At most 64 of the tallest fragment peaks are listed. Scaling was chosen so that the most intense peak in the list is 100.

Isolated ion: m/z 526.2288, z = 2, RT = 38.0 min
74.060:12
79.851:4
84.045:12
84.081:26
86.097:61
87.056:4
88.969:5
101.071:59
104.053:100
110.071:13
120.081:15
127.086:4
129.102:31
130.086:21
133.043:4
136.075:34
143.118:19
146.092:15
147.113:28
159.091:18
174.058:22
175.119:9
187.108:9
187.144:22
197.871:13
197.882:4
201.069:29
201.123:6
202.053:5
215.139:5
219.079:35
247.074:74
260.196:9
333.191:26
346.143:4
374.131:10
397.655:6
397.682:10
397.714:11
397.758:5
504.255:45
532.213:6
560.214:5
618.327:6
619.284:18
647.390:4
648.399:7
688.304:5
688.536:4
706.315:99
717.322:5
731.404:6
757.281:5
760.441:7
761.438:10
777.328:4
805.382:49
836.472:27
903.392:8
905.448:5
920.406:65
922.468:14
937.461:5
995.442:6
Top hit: MDVSDGNWK - high, 99%
Precursor error: -0.9 ppm
Order not shown by the fragments: G6-N7
Explained peaks:
74.060:12 [unknown]
79.851:4 [unknown]
84.045:12 [unknown]
84.081:26 [imm. K-NH3]
86.097:61 [unknown]
87.056:4 [imm. N]
88.969:5 [unknown]
101.071:59 [unknown]
104.053:100 [imm. M]
110.071:13 [unknown]
120.081:15 [unknown]
127.086:4 [unknown]
129.102:31 [y1-H2O]
130.086:21 [y1-NH3]
133.043:4 [unknown]
136.075:34 [unknown]
143.118:19 [unknown]
146.092:15 [unknown]
147.113:28 [y1]
159.091:18 [imm. W]
174.058:22 [unknown]
175.119:9 [unknown]
187.108:9 [int VS]
187.144:22 [unknown]
197.871:13 [unknown]
197.882:4 [unknown]
201.069:29 [unknown]
201.123:6 [unknown]
202.053:5 [unknown]
215.139:5 [unknown]
219.079:35 [a2]
247.074:74 [b2]
260.196:9 [unknown]
333.191:26 [y2]
346.143:4 [b3]
374.131:10 [int SDGN]
397.655:6 [unknown]
397.682:10 [unknown]
397.714:11 [unknown]
397.758:5 [unknown]
504.255:45 [y4]
532.213:6 [unknown]
560.214:5 [unknown]
618.327:6 [unknown]
619.284:18 [y5]
647.390:4 [unknown]
648.399:7 [unknown]
688.304:5 [y6-H2O]
688.536:4 [unknown]
706.315:99 [y6]
717.322:5 [unknown]
731.404:6 [unknown]
757.281:5 [unknown]
760.441:7 [unknown]
761.438:10 [unknown]
777.328:4 [unknown]
805.382:49 [y7]
836.472:27 [unknown]
903.392:8 [unknown]
905.448:5 [unknown]
920.406:65 [y8]
922.468:14 [unknown]
937.461:5 [unknown]
995.442:6 [unknown]

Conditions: Organism: Schistosoma mansoni. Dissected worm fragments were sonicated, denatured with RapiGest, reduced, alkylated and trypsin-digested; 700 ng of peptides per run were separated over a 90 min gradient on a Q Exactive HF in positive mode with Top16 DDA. Experimental condition: material: esophageal fragment of adult worm; time: adult, 45 days after mouse infection. Protease: trypsin. Spectra from Q Exactive HF.